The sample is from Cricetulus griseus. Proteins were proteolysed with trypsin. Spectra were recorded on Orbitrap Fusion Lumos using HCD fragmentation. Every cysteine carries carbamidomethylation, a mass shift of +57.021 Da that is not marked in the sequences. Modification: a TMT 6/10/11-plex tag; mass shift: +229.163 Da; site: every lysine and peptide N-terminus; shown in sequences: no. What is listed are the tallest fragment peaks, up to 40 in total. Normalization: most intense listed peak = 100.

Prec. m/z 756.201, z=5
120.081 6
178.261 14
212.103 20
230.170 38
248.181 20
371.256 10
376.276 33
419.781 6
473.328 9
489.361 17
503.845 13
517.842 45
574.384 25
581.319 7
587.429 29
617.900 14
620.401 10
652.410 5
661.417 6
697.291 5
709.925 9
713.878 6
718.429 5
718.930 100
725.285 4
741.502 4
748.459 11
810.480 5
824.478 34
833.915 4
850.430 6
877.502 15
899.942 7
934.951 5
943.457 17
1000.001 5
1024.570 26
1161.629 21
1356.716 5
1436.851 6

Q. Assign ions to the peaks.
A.
mz,ion
376.28,y1 +K
489.36,y2 +L
620.40,y3 +M
748.46,y4 +Q
877.50,y5 +E
1024.57,y6 +F
1161.63,y7 +H
581.32,y7 2+
713.88,y10 2+ +AGH
899.94,y13 2+ +NEE
943.46,y14 2+ +S
1000.00,y15 2+ +L
587.43,b1 +K
741.50,b3 +PG
371.26,b3 2+
419.78,b4 2+ +P
517.84,b6 2+ +PV
574.38,b7 2+ +L
617.90,b8 2+ +S
661.42,b9 2+ +S
1436.85,b10 +D
718.93,b10 2+
824.48,b12 2+ +PN
833.92,y12-H2O 2+
934.95,y14-NH3 2+
652.41,b9-H2O 2+
709.93,b10-H2O 2+
212.10,int. PN
120.08,imm(F)
230.17,cleaved tag

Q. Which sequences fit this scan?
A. KPGPPVLSSDPNMLSNEEAGHHFEQMLK, confident

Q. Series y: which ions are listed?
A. y1, y2, y3, y4, y5, y6, y7, y10, y13, y14 and y15.

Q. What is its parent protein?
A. Nuclear pore complex protein Nup155 (Nup155, A0A8C2N6I4), residues 999 to 1026.

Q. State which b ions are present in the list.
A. b1, b3, b4, b6, b7, b8, b9, b10 and b12.

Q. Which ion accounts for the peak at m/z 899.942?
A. The ion y13 2+ accounts for m/z 899.942: the last 13 residues (NEEAGHHFEQMLK), charge 2+.